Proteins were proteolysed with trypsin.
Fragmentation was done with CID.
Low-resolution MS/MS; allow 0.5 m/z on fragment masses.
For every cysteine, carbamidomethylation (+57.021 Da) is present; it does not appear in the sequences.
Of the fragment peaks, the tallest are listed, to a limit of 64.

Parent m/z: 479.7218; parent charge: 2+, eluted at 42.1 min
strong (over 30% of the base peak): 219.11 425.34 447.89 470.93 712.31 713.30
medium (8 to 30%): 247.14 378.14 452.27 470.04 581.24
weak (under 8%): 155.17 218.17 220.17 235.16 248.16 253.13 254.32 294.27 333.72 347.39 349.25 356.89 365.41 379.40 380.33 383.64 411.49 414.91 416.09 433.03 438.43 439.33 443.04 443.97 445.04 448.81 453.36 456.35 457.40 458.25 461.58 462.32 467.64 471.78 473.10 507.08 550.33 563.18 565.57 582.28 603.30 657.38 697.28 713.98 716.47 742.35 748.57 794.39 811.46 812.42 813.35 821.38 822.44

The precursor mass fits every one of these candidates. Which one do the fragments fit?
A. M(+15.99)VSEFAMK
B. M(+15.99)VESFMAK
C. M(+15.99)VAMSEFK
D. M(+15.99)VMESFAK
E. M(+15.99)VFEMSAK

M(+15.99)VMESFAK, listed as D. Ion types: b and y; matched: 8 for A, 8 for B, 7 for C, 11 for D and 7 for E.

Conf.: almost certain
Identified fragments: [(712.31, "y6"), (470.93, "precursor-18^2+"), (219.11, "a2"), (713.30, "y6 isotope"), (581.24, "y5"), (247.14, "b2"), (378.14, "b3"), (452.27, "y4"), (582.28, "y5 isotope"), (811.46, "y7"), (507.08, "b4"), (453.36, "y4 isotope")]